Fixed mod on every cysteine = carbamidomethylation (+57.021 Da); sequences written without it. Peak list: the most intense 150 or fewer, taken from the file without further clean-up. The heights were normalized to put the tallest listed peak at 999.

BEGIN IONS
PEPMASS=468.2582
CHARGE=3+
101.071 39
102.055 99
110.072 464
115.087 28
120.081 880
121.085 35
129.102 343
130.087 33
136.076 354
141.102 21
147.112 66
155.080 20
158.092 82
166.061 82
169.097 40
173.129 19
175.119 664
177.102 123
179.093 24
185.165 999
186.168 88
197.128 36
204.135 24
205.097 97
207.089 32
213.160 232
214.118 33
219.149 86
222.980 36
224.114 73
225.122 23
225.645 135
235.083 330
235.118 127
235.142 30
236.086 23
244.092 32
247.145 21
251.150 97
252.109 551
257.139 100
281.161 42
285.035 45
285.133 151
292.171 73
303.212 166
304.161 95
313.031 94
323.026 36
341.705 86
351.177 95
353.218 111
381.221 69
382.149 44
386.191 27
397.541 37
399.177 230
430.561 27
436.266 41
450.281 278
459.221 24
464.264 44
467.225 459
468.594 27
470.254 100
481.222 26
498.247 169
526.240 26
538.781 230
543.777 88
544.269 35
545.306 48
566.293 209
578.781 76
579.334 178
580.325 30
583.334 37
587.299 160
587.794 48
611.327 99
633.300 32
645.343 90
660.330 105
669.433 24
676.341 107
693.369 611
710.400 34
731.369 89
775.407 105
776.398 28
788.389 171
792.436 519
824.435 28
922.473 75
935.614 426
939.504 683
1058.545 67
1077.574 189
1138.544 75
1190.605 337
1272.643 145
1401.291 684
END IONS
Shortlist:
1. LVNHFVNEFKR	0.99
Mods: none | Molecular formula: C65H99N19O16 | Precursor error: +0.7 ppm | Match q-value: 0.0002 | Protein's organism: Verticillium dahliae
Explained peaks: [(102.06, "immonium E"), (110.07, "immonium H"), (120.08, "immonium F"), (121.09, "immonium F M+1"), (158.09, "y1-NH3"), (175.12, "y1"), (185.17, "a2"), (186.17, "a2 M+1"), (213.16, "b2"), (214.12, "internal-VN"), (219.15, "internal-FV-CO"), (224.11, "internal-NH-CO"), (225.65, "y3++"), (244.09, "internal-NE"), (247.15, "internal-FV"), (252.11, "internal-NH"), (257.14, "internal-HF-CO"), (281.16, "y4-H2O++"), (285.13, "internal-HF"), (303.21, "y2"), (351.18, "internal-VNH"), (397.54, "y9+++"), (399.18, "internal-NHF"), (430.56, "y10+++"), (436.27, "a4"), (450.28, "y3"), (464.26, "b4"), (470.25, "y7++"), (498.25, "internal-VNHF"), (538.78, "y8++"), (579.33, "y4"), (583.33, "a5"), (587.30, "y9-NH3++"), (611.33, "b5"), (645.34, "y10++"), (676.34, "y5-NH3"), (693.37, "y5"), (710.40, "b6"), (775.41, "y6-NH3"), (792.44, "y6"), (824.44, "b7"), (922.47, "y7-NH3"), (939.50, "y7"), (1058.55, "y8-H2O"), (1190.61, "y9"), (1272.64, "y10-NH3")]

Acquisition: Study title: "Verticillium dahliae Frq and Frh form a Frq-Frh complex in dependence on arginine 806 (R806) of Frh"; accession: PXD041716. The sample comes from Verticillium dahliae JR2. Experimental condition: strain: JR2; material: mycelium; medium: simulated xylem medium; time: 2 days; extract: GFP pull-down eluate. Proteins were subjected to digestion with trypsin. Source instrument: Q Exactive HF. The software merged each recognised isotope cluster into one peak at charge 1.